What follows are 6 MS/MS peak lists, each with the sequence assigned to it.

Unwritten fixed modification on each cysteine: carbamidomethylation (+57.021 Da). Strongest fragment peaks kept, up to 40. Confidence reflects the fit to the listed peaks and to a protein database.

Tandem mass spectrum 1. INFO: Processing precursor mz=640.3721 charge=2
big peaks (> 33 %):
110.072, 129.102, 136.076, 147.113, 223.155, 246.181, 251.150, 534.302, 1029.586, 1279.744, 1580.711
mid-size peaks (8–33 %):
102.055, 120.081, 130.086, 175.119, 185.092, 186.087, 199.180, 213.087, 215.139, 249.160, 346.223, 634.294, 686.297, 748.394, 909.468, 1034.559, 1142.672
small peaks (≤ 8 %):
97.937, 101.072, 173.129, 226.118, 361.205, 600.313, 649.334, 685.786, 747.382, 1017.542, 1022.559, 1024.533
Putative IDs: {"HLLNNITLDVK": "99%"}
Calculated mass: 1278.7296 Da
Precursor mass error: +0.0 ppm
Cleavages seen: 5 of 10
Neutral mass: 1278.730 Da
Interpreted peaks:
110.072 imm(H)
129.102 y1-H2O
130.086 y1-NH3
147.113 y1
215.139 internal IT
223.155 a2
246.181 y2
251.150 b2
346.223 b3-H2O
361.205 y3
1017.542 b9-NH3
1029.586 y9
1034.559 b9
1142.672 y10

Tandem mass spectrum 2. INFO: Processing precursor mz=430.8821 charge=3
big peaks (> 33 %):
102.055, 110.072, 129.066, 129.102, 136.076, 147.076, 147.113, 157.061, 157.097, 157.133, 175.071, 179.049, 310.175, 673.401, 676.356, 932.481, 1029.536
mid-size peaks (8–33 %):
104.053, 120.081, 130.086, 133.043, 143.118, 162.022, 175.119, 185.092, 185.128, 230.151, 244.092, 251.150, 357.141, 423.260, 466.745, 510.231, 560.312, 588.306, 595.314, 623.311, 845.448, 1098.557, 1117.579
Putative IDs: {"SSSPSGDLHIYK": "99%"}
Calculated mass: 1289.6252 Da
Precursor mass error: -0.5 ppm
Cleavages seen: 9 of 11
Neutral mass: 1289.624 Da
Interpreted peaks:
110.072 imm(H)
129.102 y1-H2O
130.086 y1-NH3
136.076 imm(Y)
147.076 a2
147.113 y1
157.061 b2-H2O
157.097 internal SP-CO
175.071 b2
185.092 internal SP
244.092 b3-H2O
251.150 internal LH
310.175 y2
357.141 internal PSGD
423.260 y3
466.745 y8++
560.312 y4
673.401 y5
845.448 y7
932.481 y8
1029.536 y9
1098.557 y10-H2O

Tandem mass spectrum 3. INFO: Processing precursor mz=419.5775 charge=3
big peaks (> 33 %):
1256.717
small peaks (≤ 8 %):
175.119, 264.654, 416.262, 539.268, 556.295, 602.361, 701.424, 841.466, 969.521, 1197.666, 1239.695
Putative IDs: {"RRNEVSVQLR": "99%"}
Calculated mass: 1255.7109 Da
Precursor mass error: -0.2 ppm
Cleavages seen: 5 of 9
Neutral mass: 1255.711 Da
Interpreted peaks:
175.119 y1
416.262 y3
539.268 b4-NH3
556.295 b4
602.361 y5
701.424 y6
841.466 b7
969.521 b8
1256.717 p

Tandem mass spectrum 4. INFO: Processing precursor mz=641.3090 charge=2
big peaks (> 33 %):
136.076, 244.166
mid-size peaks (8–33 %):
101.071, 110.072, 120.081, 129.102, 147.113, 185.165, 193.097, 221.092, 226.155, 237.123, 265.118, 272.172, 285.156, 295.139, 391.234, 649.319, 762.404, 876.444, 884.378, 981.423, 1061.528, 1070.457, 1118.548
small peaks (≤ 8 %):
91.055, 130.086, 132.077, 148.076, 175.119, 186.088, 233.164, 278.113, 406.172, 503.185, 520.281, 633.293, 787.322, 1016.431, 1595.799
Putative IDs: {"YGGQNLEEFPK": "99%"}
Calculated mass: 1280.6037 Da
Precursor mass error: -0.2 ppm
Cleavages seen: 10 of 10
Neutral mass: 1280.603 Da
Interpreted peaks:
101.071 imm(Q)
120.081 imm(F)
129.102 y1-H2O
130.086 y1-NH3
136.076 imm(Y)
147.113 y1
186.088 internal GQ
193.097 a2
221.092 b2
226.155 y2-H2O
244.166 y2
278.113 b3
391.234 y3
406.172 b4
503.185 b5-NH3
520.281 y4
633.293 b6
649.319 y5
762.404 y6
876.444 y7
1061.528 y9
1118.548 y10

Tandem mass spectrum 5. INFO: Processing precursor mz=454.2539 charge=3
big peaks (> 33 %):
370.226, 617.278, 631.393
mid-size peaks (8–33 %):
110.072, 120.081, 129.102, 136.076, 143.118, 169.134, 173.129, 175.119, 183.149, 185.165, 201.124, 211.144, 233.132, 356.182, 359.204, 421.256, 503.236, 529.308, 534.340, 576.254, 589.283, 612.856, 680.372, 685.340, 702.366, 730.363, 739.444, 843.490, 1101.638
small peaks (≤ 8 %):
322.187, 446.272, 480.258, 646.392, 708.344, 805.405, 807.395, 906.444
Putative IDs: {"HVHENLPLVFR": "99%"}
Calculated mass: 1359.7412 Da
Precursor mass error: -0.9 ppm
Cleavages seen: 7 of 10
Neutral mass: 1359.740 Da
Interpreted peaks:
110.072 imm(H)
120.081 imm(F)
175.119 y1
183.149 internal LP-CO
211.144 internal LP
322.187 y2
356.182 b3-H2O
421.256 y3
503.236 b4
534.340 y4
589.283 a5
617.278 b5
631.393 y5
702.366 a6
730.363 b6

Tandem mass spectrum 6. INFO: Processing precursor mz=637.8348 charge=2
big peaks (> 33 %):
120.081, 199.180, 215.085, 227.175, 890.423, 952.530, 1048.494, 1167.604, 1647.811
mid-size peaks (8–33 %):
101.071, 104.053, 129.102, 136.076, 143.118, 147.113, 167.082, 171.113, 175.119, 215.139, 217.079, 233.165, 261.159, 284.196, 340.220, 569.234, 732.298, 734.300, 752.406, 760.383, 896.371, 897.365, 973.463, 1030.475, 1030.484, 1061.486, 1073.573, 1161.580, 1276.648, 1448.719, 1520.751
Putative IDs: {"ILGTPTEETWK": "99%"}
Calculated mass: 1273.6554 Da
Precursor mass error: -0.3 ppm
Cleavages seen: 5 of 10
Neutral mass: 1273.655 Da
Interpreted peaks:
129.102 y1-H2O
147.113 y1
199.180 a2
227.175 b2
284.196 b3
890.423 y7
973.463 y8-H2O
1030.484 y9-H2O
1048.494 y9
1161.580 y10

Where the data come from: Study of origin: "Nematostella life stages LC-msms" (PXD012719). Taxonomy: Nematostella vectensis. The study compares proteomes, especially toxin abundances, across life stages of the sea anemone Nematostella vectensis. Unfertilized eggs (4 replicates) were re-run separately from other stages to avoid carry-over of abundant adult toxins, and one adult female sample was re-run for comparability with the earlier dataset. The enzyme used for digestion was trypsin. Instrument | Q Exactive. The software merged each recognised isotope cluster into one peak at charge 1.